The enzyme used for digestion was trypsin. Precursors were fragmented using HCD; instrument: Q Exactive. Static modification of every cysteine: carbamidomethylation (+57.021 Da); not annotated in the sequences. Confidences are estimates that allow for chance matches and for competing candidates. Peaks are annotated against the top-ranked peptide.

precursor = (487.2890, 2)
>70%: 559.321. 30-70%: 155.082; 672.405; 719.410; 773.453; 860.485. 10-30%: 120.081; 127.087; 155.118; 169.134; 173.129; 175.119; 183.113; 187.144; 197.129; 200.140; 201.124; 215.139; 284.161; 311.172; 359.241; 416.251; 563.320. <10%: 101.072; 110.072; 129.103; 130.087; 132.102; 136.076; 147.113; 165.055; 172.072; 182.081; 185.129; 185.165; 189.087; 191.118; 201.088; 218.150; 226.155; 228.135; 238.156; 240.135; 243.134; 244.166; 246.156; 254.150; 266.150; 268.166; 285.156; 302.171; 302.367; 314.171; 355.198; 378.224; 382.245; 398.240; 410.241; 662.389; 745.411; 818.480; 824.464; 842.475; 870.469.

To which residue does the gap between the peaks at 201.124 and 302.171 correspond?
Difference 101.047, in line with threonine (T) (residue mass 101.048).

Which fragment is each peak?
173.129 a2+
175.119 y1+
183.113 b2-H2O+
185.129 int. IA
187.144 int. TI-CO
189.087 int. ST
197.129 int. TI-H2O
201.088 int. AE
201.124 b2+
215.139 int. TI
243.134 int. EI
246.156 y2+
284.161 b3-H2O+
302.171 b3+
314.171 int. IAE
359.241 y3+
378.224 y7-H2O++
559.321 y5+
672.405 y6+
773.453 y7+
842.475 y8-H2O+
860.485 y8+

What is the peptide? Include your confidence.
LSTIAEIAR (0.99)

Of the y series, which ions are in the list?
y1, y2, y3, y5, y6, y7 and y8.

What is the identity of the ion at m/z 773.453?
Assignment for m/z 773.453: y7+, i.e. the last 7 residues (TIAEIAR), charge 1+.

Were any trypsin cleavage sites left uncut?
The peptide contains none.

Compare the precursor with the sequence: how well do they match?
Against the calculated m/z of 487.2875, the error is +3.1 ppm.